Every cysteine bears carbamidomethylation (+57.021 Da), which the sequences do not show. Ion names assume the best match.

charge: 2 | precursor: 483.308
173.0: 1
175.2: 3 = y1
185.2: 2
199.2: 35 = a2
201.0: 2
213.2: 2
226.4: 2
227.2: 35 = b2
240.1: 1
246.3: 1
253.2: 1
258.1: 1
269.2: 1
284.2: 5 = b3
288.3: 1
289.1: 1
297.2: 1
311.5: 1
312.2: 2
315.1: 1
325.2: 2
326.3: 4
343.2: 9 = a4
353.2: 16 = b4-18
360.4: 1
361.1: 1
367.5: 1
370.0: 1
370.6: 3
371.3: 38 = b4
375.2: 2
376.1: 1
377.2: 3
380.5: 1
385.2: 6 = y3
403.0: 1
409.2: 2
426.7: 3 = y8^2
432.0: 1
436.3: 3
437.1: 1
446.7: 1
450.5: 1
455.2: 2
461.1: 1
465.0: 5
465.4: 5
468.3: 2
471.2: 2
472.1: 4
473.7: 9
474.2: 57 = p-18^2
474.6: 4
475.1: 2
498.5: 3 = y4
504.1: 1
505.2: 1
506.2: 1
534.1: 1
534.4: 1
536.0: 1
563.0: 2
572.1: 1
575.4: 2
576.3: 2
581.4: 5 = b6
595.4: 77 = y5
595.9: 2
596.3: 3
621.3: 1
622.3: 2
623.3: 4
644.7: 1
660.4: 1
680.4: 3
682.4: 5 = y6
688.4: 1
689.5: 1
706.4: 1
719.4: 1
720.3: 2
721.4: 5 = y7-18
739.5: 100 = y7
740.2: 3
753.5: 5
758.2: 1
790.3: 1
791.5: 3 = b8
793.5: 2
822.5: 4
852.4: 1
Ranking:
* LLGSPLPIR 0.99
Mods: none
Molecular formula: C45H80N12O11
Bond coverage: 7 of 8
Protein: RNA helicase (AB1Y20_016696, A0AB34IAX0)
Location: 363-371
Organism: Prymnesium parvum
Observed mass: 964.601 Da
Residues the ladder does not order: P7-I8

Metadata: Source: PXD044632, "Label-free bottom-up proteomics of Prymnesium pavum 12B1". Source organism: Prymnesium parvum. Recorded for this sample: strain: 12B1; material: lyophilized cell pellet; extract: tryptic peptides (urea/SDS lysate). Enzyme used for proteolysis: trypsin. The mass spectrometer used was Orbitrap Fusion, with CID as the fragmentation method. Fragments were measured at unit resolution, so match them within 0.5 m/z.